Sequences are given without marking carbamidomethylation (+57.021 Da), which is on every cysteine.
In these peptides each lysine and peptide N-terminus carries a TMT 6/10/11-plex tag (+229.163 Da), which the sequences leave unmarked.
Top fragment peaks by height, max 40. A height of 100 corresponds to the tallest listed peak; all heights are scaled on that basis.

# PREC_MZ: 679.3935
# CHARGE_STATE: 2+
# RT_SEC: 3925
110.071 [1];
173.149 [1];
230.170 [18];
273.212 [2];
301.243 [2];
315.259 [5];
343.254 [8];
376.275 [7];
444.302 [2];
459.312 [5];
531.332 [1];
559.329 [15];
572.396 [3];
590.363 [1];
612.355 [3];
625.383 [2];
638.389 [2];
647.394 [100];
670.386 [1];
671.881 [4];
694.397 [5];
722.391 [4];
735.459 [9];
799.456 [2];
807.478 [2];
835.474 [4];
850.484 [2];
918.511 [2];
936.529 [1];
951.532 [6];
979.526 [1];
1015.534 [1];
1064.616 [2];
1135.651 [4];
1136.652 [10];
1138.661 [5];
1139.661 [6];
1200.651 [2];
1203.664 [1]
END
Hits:
1) LTDYLM[+15.9949]K (almost certain)
Precursor error: -0.3 ppm
Explained intensity: 80%
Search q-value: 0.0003
Precursor neutral mass: 1356.772 Da
Specificity: one end was not made by the enzyme
Fragment annotation: 647.394: p-CH4SO++ | 230.170: whole tag | 559.329: b3 | 735.459: y4-CH4SO | 343.254: b1 | 376.275: y1 | 951.532: y6-CH4SO | 315.259: a1 | 459.312: y2-CH4SO | 694.397: a4 | 722.391: b4 | 835.474: b5 | 572.396: y3-CH4SO | 799.456: y4 | 444.302: b2 | 850.484: y5-CH4SO | 807.478: a5 | 918.511: b6-CH4SO | 670.386: p-H2O++ | 1015.534: y6 | 531.332: a3

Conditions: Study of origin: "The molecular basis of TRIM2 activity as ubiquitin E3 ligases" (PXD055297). Species in the dataset: Homo sapiens and Mus musculus. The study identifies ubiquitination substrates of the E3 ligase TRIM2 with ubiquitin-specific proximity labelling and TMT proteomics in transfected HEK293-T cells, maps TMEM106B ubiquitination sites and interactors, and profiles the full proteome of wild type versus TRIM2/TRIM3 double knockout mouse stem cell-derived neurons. Conditions of this sample: method: TMT isobaric labelling, high pH reversed-phase fractionation, nanoLC-MS/MS DDA; fraction: fraction 11. The peptides come from proteins digested with trypsin. Acquired with HCD fragmentation.